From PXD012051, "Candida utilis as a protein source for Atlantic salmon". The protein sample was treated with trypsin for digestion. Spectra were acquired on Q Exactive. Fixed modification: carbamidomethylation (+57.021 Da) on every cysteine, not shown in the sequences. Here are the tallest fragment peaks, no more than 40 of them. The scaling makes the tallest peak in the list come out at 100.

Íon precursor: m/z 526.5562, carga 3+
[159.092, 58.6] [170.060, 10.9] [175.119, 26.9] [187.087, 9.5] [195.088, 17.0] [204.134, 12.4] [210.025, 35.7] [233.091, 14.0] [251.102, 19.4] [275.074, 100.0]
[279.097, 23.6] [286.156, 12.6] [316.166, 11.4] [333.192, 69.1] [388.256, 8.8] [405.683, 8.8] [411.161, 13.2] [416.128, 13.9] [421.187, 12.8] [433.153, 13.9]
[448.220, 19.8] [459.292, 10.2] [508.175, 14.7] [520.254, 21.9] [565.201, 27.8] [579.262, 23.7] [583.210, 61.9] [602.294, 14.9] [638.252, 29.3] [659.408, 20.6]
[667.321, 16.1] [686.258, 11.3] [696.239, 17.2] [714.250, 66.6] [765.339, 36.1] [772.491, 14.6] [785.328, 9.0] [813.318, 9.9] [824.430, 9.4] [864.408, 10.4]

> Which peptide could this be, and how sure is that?
HGTDDGMVWMN[Deamidated]WK (99%)

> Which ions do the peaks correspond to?
mz,ion
159.092,imm(W)
195.088,b2
286.156,int. VW
316.166,y2-NH3
333.192,y2
411.161,b4
433.153,int. WMN[Deamidated]
448.220,y3
508.175,b5-H2O
565.201,b6-H2O
579.262,y4
583.210,b6
686.258,a7
696.239,b7-H2O
714.250,b7
765.339,y5
785.328,a8
813.318,b8
864.408,y6